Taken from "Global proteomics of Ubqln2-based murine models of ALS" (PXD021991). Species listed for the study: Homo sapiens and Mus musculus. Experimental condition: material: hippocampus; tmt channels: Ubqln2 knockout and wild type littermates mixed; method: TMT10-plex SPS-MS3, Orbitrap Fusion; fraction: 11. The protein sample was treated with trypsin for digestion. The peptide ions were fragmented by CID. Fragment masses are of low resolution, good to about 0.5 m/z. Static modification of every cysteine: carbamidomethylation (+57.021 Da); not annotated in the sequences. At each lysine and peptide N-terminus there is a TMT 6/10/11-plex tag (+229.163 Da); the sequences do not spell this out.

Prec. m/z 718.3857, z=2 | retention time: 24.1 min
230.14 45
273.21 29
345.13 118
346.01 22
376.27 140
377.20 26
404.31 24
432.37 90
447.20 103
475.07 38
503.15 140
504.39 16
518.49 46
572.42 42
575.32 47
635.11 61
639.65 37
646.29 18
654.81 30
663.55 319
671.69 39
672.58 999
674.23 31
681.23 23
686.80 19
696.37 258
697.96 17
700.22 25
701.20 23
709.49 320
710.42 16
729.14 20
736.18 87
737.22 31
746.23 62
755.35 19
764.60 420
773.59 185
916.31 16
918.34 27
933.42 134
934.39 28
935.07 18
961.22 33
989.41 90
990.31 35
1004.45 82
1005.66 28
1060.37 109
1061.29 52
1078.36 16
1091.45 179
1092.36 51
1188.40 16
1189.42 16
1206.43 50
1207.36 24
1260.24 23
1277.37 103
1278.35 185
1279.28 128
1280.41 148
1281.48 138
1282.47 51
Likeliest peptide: DSACTPGAAK
Match confidence: 99%
Runners-up: -
Mods: only the fixed ones; Monoisotopic mass: 1434.7543 Da; Share of listed intensity explained: 68%; Bonds covered: 9 of 9; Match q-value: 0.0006; From protein: Potassium/sodium hyperpolarization-activated cyclic nucleotide-gated channel 2 (Hcn2, O88703); Position in protein: 66-75; Taxon: Mus musculus; Stretches of unproven order: none
Annotation: y1 = 376.27, y2 = 447.20, y3 = 518.49, y4 = 575.32, y5 = 672.58, y6 = 773.59, y7 = 933.42, y8 = 1004.45, y9 = 1091.45, b1 = 345.13, b2 = 432.37, b3 = 503.15, b4 = 663.55, b5 = 764.60, b7 = 918.34, b8 = 989.41, b9 = 1060.37, b5-H2O = 746.23, a2 = 404.31, a3 = 475.07, a4 = 635.11, precursor-H2O 2+ = 709.49, y1 isotope = 377.20, y7 isotope = 934.39, b8 isotope = 990.31, b9 isotope = 1061.29, y9 isotope = 1092.36